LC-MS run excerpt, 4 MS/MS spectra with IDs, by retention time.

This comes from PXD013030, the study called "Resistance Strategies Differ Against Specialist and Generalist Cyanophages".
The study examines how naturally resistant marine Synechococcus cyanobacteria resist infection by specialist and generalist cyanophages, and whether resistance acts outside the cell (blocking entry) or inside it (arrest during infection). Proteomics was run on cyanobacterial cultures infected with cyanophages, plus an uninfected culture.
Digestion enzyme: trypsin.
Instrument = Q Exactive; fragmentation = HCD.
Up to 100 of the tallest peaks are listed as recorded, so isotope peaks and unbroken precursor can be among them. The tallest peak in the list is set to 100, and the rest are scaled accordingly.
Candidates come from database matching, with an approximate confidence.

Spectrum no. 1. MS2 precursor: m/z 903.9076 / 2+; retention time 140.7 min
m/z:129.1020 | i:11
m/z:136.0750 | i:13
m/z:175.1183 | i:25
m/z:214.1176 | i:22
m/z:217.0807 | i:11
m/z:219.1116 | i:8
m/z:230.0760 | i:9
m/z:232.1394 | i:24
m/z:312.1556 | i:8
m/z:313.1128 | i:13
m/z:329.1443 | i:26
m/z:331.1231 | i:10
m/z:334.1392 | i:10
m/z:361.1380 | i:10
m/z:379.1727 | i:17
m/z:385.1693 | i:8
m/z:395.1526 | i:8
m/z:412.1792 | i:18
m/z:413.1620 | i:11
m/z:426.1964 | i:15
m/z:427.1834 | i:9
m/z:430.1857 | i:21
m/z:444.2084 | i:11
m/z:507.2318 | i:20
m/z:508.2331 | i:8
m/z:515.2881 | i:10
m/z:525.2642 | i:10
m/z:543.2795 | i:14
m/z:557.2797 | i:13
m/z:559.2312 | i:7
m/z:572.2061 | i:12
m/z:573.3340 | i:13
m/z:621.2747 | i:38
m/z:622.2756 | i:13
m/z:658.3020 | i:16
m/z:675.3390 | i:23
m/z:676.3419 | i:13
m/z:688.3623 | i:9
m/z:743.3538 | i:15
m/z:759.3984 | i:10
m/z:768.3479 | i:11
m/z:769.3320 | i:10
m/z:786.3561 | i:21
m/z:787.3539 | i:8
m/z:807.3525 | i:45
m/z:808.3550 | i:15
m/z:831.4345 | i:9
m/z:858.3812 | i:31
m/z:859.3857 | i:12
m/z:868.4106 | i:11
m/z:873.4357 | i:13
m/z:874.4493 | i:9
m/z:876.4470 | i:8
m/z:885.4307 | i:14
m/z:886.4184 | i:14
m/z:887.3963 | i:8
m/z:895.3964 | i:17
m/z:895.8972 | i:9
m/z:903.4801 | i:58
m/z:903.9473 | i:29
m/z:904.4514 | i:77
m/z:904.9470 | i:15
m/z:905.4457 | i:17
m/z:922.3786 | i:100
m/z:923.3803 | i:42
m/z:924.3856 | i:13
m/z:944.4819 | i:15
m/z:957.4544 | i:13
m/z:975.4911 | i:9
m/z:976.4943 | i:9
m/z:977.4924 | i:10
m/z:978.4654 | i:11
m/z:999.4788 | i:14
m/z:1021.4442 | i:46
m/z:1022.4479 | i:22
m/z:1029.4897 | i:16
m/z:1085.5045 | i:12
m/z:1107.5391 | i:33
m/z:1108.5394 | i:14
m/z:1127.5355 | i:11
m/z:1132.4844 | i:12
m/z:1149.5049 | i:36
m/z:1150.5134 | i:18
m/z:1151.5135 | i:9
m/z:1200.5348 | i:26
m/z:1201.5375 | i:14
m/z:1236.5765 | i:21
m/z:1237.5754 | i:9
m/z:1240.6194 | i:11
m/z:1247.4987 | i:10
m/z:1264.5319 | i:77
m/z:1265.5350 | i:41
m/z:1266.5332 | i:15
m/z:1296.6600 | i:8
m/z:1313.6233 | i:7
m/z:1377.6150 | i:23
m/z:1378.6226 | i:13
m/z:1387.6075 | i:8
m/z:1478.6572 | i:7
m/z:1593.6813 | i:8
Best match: VNDTLDQVDWNQM[Oxidation]GR 99%
Intensity explained: 62%; Cleavages seen: 13 of 14
Fragment assignments: y1 at 175.1183; b2 at 214.1176; internal DT at 217.0807; internal ND at 230.0760; y2 at 232.1394; internal NDT-H2O at 313.1128; b3 at 329.1443; internal NDT at 331.1231; y3 at 379.1727; b4-H2O at 412.1792; b4-NH3 at 413.1620; internal NDTL at 444.2084; y4 at 507.2318; y4 isotope at 508.2331; b5-H2O at 525.2642; b5 at 543.2795; y5-CH4SO at 557.2797; y5 at 621.2747; y5 isotope at 622.2756; b6 at 658.3020; y6-CH4SO at 743.3538; b7-H2O at 768.3479; b7-NH3 at 769.3320; b7 at 786.3561; b7 isotope at 787.3539; y6 at 807.3525; y6 isotope at 808.3550; y7-CH4SO at 858.3812; y7-CH4SO isotope at 859.3857; b8 at 885.4307; precursor-NH3++ at 895.3964; precursor-NH3++ isotope at 895.8972; y7 at 922.3786; y7 isotope at 923.3803; y7 2nd isotope at 924.3856; y8-CH4SO at 957.4544; y8 at 1021.4442; y8 isotope at 1022.4479; y9-CH4SO at 1085.5045; y9-NH3 at 1132.4844; y9 at 1149.5049; y9 isotope at 1150.5134; y9 2nd isotope at 1151.5135; y10-CH4SO at 1200.5348; y10-CH4SO isotope at 1201.5375; y10-NH3 at 1247.4987; y10 at 1264.5319; y10 isotope at 1265.5350; y10 2nd isotope at 1266.5332; y11-CH4SO at 1313.6233; y11 at 1377.6150; y11 isotope at 1378.6226; y12 at 1478.6572; y13 at 1593.6813

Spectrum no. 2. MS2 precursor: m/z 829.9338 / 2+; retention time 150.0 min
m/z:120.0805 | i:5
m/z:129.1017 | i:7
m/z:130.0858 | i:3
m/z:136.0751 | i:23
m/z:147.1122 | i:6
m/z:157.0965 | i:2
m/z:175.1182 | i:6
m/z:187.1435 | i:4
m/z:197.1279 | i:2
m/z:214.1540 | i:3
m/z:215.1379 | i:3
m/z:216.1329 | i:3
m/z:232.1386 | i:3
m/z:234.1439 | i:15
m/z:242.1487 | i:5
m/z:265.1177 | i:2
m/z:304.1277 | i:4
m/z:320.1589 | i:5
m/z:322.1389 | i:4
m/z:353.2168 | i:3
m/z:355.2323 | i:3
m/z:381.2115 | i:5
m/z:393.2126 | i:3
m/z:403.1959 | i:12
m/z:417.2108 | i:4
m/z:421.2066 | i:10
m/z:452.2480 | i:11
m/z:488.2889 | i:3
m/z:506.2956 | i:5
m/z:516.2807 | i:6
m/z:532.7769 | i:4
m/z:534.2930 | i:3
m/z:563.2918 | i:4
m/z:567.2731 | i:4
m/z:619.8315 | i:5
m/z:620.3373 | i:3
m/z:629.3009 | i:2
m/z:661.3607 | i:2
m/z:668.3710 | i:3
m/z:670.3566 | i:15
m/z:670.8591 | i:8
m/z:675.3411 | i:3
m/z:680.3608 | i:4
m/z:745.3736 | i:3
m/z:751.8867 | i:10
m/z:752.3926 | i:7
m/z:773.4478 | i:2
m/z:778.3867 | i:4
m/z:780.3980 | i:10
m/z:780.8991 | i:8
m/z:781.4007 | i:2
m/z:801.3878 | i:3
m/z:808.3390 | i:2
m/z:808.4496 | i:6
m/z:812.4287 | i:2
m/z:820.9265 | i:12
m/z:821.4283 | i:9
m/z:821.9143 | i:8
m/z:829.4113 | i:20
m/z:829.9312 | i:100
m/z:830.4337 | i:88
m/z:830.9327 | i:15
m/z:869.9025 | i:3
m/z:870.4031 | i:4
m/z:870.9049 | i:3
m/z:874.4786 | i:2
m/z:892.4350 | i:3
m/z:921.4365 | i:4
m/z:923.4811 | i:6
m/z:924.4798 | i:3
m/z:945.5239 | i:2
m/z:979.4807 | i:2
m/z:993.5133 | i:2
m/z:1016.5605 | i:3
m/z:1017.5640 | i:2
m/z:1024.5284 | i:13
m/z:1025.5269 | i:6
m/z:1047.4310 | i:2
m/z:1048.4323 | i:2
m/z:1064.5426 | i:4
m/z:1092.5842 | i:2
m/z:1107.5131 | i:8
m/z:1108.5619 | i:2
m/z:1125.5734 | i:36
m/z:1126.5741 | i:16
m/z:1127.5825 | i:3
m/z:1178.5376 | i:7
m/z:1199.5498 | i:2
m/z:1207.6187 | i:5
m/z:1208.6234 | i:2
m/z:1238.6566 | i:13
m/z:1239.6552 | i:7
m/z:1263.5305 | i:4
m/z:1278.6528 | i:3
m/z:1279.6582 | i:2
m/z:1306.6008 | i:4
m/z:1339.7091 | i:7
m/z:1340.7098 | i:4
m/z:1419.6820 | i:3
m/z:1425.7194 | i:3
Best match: VGYTITTDKLDAFSK 99%
Intensity explained: 79%; Cleavages seen: 14 of 14
Fragment assignments: immonium F at 120.0805; a2 at 129.1017; y1-NH3 at 130.0858; immonium Y at 136.0751; y1 at 147.1122; b2 at 157.0965; internal TI-CO at 187.1435; internal TI-H2O at 197.1279; internal TI at 215.1379; y2-H2O at 216.1329; y2 at 234.1439; internal YT at 265.1177; internal GYT-H2O at 304.1277; b3 at 320.1589; internal GYT at 322.1389; y3 at 381.2115; a4 at 393.2126; b4-H2O at 403.1959; b4 at 421.2066; y4 at 452.2480; a5 at 506.2956; b5-H2O at 516.2807; b5 at 534.2930; y10++ at 563.2918; y5 at 567.2731; y11++ at 619.8315; y11++ isotope at 620.3373; y12++ at 670.3566; y12++ isotope at 670.8591; y6 at 680.3608; y13++ at 751.8867; y13++ isotope at 752.3926; y14++ at 780.3980; y14++ isotope at 780.8991; y14++ 2nd isotope at 781.4007; y7 at 808.4496; precursor-H2O++ at 820.9265; precursor-H2O++ isotope at 821.4283; precursor++ at 829.9312; precursor++ isotope at 830.4337; precursor++ 2nd isotope at 830.9327; y8 at 923.4811; y8 isotope at 924.4798; y9 at 1024.5284; y9 isotope at 1025.5269; b10 at 1092.5842; y10 at 1125.5734; y10 isotope at 1126.5741; y10 2nd isotope at 1127.5825; b11 at 1207.6187; b11 isotope at 1208.6234; y11 at 1238.6566; y11 isotope at 1239.6552; b12 at 1278.6528; b12 isotope at 1279.6582; y12 at 1339.7091; y12 isotope at 1340.7098; b13 at 1425.7194
Likely co-fragmented peptide: QLLQAGELSYNPDGR, charge 2, m/z 830.91; its peaks: y1 at 175.1182; y2 at 232.1386; b2 at 242.1487; b3 at 355.2323; y8 at 921.4365; y11 at 1178.5376; y12 at 1306.6008; y13 at 1419.6820

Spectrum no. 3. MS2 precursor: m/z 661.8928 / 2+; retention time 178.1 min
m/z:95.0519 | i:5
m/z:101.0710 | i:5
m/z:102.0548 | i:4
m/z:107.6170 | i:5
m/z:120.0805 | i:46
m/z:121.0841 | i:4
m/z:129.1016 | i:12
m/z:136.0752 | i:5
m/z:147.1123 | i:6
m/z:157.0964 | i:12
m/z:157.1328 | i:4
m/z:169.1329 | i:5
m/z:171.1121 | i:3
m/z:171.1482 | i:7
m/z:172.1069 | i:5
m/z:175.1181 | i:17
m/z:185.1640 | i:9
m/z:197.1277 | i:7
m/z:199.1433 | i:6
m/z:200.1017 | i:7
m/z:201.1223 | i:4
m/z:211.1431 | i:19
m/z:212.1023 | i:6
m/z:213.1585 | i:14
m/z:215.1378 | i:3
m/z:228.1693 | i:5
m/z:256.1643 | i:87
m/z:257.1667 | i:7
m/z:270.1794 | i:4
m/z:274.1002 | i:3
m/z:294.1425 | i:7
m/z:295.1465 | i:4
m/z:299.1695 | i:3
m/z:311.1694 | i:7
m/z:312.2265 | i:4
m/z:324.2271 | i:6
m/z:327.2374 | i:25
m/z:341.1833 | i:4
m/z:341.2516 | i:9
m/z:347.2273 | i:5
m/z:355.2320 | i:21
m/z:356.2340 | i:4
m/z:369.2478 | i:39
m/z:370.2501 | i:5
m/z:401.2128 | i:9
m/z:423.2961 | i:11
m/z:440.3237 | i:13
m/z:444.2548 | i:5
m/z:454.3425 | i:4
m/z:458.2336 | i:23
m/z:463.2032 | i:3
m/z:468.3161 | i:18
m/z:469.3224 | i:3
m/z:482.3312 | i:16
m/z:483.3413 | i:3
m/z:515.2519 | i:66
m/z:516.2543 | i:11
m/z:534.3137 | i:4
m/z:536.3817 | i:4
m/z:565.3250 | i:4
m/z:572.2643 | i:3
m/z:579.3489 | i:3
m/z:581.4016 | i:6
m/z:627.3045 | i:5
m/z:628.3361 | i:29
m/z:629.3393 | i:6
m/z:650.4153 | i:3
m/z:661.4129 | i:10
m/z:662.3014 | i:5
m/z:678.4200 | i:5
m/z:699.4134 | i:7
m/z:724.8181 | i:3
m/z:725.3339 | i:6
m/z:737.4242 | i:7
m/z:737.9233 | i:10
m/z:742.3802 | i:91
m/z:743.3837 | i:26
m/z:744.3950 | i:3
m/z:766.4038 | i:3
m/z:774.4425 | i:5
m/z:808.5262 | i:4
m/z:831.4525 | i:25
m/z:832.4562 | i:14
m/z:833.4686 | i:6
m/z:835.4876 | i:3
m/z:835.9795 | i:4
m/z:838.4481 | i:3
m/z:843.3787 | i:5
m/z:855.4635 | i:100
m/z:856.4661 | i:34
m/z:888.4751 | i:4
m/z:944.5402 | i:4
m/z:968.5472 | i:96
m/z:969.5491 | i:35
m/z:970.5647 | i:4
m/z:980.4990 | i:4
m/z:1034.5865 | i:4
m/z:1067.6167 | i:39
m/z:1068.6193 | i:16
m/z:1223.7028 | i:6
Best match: VGVVLLNLGGPER 99%
Intensity explained: 71%; Cleavages seen: 11 of 12
Fragment assignments: immonium E at 102.0548; a2 at 129.1016; b2 at 157.0964; internal LG at 171.1121; internal VV-CO at 171.1482; y1 at 175.1181; internal VL-CO at 185.1640; internal VV at 199.1433; internal GGP at 212.1023; internal VL at 213.1585; a3 at 228.1693; b3 at 256.1643; b3 isotope at 257.1667; internal VVL at 312.2265; a4 at 327.2374; b4 at 355.2320; b4 isotope at 356.2340; internal GVVL at 369.2478; internal GVVL isotope at 370.2501; y3 at 401.2128; a5 at 440.3237; y4 at 458.2336; b5 at 468.3161; b5 isotope at 469.3224; y5 at 515.2519; y5 isotope at 516.2543; y10++ at 534.3137; b6 at 581.4016; y6 at 628.3361; y6 isotope at 629.3393; b7-NH3 at 678.4200; y7 at 742.3802; y7 isotope at 743.3837; b8 at 808.5262; y8 at 855.4635; y8 isotope at 856.4661; y9 at 968.5472; y9 isotope at 969.5491; y10 at 1067.6167; y10 isotope at 1068.6193; y12 at 1223.7028

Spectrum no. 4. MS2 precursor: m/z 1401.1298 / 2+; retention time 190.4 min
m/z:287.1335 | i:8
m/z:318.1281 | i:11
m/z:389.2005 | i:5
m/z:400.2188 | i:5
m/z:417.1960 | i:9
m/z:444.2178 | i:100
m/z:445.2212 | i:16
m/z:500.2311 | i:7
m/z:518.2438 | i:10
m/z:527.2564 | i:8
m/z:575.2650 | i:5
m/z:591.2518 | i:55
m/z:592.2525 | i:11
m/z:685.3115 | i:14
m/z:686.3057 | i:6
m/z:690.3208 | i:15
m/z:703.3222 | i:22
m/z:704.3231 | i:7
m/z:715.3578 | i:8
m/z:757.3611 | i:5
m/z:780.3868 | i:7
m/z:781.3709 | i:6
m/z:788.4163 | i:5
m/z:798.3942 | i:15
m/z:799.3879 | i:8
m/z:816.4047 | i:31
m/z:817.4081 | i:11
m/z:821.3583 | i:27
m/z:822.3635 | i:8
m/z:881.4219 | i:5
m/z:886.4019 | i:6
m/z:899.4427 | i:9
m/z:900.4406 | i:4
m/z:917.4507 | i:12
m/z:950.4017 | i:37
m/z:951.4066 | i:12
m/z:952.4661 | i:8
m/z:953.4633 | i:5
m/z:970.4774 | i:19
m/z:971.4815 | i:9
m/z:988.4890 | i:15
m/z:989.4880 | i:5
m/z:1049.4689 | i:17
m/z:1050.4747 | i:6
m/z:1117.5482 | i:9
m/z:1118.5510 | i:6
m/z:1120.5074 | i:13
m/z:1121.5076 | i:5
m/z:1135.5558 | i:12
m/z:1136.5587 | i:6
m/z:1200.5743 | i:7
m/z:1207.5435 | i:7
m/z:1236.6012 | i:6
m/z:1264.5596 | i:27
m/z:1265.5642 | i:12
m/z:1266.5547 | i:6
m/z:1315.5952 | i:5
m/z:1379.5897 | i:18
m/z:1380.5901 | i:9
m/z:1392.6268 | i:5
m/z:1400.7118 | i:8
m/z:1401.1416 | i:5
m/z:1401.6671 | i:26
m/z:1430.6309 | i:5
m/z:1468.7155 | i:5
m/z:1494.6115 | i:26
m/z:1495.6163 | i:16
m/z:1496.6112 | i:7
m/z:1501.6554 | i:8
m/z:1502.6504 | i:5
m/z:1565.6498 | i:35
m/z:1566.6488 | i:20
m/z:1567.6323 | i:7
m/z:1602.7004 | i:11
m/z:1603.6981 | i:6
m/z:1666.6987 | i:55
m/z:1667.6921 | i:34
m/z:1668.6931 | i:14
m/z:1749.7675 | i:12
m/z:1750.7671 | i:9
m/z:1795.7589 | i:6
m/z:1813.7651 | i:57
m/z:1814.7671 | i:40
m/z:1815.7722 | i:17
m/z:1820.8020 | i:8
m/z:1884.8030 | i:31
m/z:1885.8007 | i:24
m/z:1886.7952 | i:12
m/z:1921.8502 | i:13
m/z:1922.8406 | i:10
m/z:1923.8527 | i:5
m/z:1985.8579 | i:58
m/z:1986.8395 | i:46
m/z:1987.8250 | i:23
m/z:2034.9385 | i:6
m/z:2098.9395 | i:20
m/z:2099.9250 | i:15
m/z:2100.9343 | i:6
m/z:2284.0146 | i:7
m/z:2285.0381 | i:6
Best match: TTDVTGQITAFTADDGSAVEMVM[Oxidation]PGDR 99%
Intensity explained: 86%; Cleavages seen: 21 of 26
Fragment assignments: internal TGQ at 287.1335; b3 at 318.1281; a4 at 389.2005; internal TGQI at 400.2188; b4 at 417.1960; y4 at 444.2178; y4 isotope at 445.2212; b5-H2O at 500.2311; b5 at 518.2438; y5-CH4SO at 527.2564; b6 at 575.2650; y5 at 591.2518; y5 isotope at 592.2525; b7-H2O at 685.3115; y6 at 690.3208; b7 at 703.3222; b7 isotope at 704.3231; y7-CH4SO at 757.3611; a8 at 788.4163; b8-H2O at 798.3942; b8 at 816.4047; b8 isotope at 817.4081; y7 at 821.3583; y7 isotope at 822.3635; y8-CH4SO at 886.4019; b9-H2O at 899.4427; b9-H2O isotope at 900.4406; b9 at 917.4507; y8 at 950.4017; y8 isotope at 951.4066; b10-H2O at 970.4774; b10-H2O isotope at 971.4815; b10 at 988.4890; b10 isotope at 989.4880; y9 at 1049.4689; y9 isotope at 1050.4747; b11-H2O at 1117.5482; b11-H2O isotope at 1118.5510; y10 at 1120.5074; y10 isotope at 1121.5076; b11 at 1135.5558; b11 isotope at 1136.5587; y11 at 1207.5435; b12 at 1236.6012; y12 at 1264.5596; y12 isotope at 1265.5642; y13-CH4SO at 1315.5952; y13 at 1379.5897; y13 isotope at 1380.5901; y14 at 1494.6115; y14 isotope at 1495.6163; y14 2nd isotope at 1496.6112; y15-CH4SO at 1501.6554; y15-CH4SO isotope at 1502.6504; y15 at 1565.6498; y15 isotope at 1566.6488; y16-CH4SO at 1602.7004; y16-CH4SO isotope at 1603.6981; y16 at 1666.6987; y16 isotope at 1667.6921; y16 2nd isotope at 1668.6931; y17-CH4SO at 1749.7675; y17-CH4SO isotope at 1750.7671; y17-H2O at 1795.7589; y17 at 1813.7651; y17 isotope at 1814.7671; y17 2nd isotope at 1815.7722; y18-CH4SO at 1820.8020; y18 at 1884.8030; y18 isotope at 1885.8007; y18 2nd isotope at 1886.7952; y19-CH4SO at 1921.8502; y19-CH4SO isotope at 1922.8406; y19-CH4SO 2nd isotope at 1923.8527; y19 at 1985.8579; y20-CH4SO at 2034.9385; y20 at 2098.9395; y20 isotope at 2099.9250; y20 2nd isotope at 2100.9343; y22 at 2284.0146